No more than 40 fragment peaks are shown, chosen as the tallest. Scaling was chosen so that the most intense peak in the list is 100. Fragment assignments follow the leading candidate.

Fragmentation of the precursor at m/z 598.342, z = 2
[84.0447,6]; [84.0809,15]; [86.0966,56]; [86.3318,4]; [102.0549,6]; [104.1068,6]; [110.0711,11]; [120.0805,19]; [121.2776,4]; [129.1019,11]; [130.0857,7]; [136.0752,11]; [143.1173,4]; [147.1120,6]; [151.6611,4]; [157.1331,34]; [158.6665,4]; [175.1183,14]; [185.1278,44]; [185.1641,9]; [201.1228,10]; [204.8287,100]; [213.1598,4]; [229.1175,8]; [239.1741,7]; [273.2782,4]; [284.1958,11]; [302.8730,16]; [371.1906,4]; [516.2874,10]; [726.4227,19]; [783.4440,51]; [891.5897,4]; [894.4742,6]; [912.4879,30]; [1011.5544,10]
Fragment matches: 84.0447 = Imm-E-H2O; 86.0966 = Imm-L/I; 102.0549 = Imm-E; 157.1331 = a2; 175.1183 = y1; 185.1278 = b2; 185.1641 = int(LV-CO); 201.1228 = int(VE-CO); 213.1598 = int(LV); 229.1175 = int(VE); 284.1958 = b3; 516.2874 = y4; 726.4227 = y6; 783.4440 = y7; 894.4742 = y8-H2O; 912.4879 = y8; 1011.5544 = y9
Top candidate: ALVEGPLNNLR
Confidence: very strong, 99%
Chemical formula: C52H90N16O16
Share of listed intensity explained: 57%
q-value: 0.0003
Taxon: Mus musculus
Observed mass: 1194.669 Da

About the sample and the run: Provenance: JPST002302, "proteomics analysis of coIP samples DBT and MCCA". Taxon: Mus musculus. Sample details: genotype: wild type; treatment: IgG control pull-down. Cleaved with trypsin. Fragmentation was carried out by HCD, with Q Exactive as the instrument.